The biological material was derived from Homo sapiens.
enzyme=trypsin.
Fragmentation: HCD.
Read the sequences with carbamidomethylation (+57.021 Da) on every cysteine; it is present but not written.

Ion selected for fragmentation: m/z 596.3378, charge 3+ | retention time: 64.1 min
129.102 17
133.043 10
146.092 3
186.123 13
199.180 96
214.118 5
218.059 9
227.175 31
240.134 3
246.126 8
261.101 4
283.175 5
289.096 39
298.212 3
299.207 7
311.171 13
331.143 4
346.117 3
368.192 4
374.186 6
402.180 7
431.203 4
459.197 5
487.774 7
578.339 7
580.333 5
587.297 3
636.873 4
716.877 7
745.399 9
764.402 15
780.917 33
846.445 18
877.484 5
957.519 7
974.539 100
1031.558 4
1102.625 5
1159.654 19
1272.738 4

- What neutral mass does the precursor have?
  Result 1785.992 Da; calc: (m/z − 1.00728) × 3.

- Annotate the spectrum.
  129.102 [y1-H2O], 133.043 [C(cam) immonium], 186.123 [internal GK], 199.180 [a2], 218.059 [internal GC], 227.175 [b2], 283.175 [internal GKP], 289.096 [internal AGC], 298.212 [b3], 299.207 [internal IGK], 331.143 [internal GCI], 402.180 [internal IAGC], 487.774 [y8++], 578.339 [y4], 580.333 [y10++], 636.873 [y11++], 745.399 [y13++], 764.402 [y6], 780.917 [y14++], 877.484 [y7], 957.519 [y8-NH3], 974.539 [y8], 1102.625 [y9], 1159.654 [y10], 1272.738 [y11]

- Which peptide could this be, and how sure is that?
  - LIAGCIGKPLGEQFRK, almost certain, 99%

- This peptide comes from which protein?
  Exportin-5 (XPO5, Q9HAV4), residues 1153 to 1168.